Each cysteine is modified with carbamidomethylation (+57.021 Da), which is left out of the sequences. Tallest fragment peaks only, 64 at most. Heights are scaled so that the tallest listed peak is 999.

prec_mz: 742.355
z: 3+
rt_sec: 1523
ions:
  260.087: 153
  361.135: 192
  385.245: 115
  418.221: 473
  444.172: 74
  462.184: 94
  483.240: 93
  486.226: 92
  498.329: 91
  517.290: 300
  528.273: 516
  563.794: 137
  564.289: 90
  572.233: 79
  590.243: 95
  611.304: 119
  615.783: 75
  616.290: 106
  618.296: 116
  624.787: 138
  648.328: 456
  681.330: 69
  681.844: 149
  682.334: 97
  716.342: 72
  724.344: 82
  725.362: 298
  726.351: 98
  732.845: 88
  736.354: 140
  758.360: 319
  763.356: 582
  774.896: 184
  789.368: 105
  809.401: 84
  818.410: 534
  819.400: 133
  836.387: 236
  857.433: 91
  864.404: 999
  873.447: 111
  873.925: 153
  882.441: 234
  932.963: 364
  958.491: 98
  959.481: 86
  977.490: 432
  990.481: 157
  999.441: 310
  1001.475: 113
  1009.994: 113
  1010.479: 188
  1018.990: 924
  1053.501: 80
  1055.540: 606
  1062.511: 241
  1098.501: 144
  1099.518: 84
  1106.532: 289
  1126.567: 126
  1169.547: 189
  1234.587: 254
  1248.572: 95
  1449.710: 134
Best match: TSGDTQSVSKQELTDMVWGR (prob. 0.99)
PTMs: none | Share of listed intensity explained: 68% | Bond coverage: 17 of 19 | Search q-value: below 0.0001 | Protein: Translation initiation factor IF-2 (infB, Q1DAM6) | Order not shown by the fragments: W18-R20
Peaks accounted for: {"y3": 418.22, "y4": 517.29, "y5": 648.33, "y6": 763.36, "y7": 864.40, "y8": 977.49, "y9": 1106.53, "y10": 1234.59, "y11++": 681.84, "y12": 1449.71, "y12++": 725.36, "y13++": 774.90, "y14++": 818.41, "y15++": 882.44, "y16++": 932.96, "y17++": 990.48, "y18++": 1018.99, "y19++": 1062.51, "b4": 361.14, "b5": 462.18, "b6": 590.24, "b12": 1248.57, "b12++": 624.79, "b13++": 681.33, "b15++": 789.37, "y8-H2O": 959.48, "y14-H2O++": 809.40, "y15-H2O++": 873.45, "y15-NH3++": 873.93, "y18-H2O++": 1009.99, "y18-NH3++": 1010.48, "y19-H2O++": 1053.50, "b5-H2O": 444.17, "b6-H2O": 572.23, "b12-H2O++": 615.78, "precursor-H2O+++": 736.35, "int SGD": 260.09, "b12-H2O++ iso1": 616.29}

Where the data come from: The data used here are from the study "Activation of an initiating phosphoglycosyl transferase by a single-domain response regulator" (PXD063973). The biological material was derived from Myxococcus xanthus DK 1622. Digestion was done with trypsin. Fragmentation was carried out by HCD, with Orbitrap Exploris 480 as the instrument.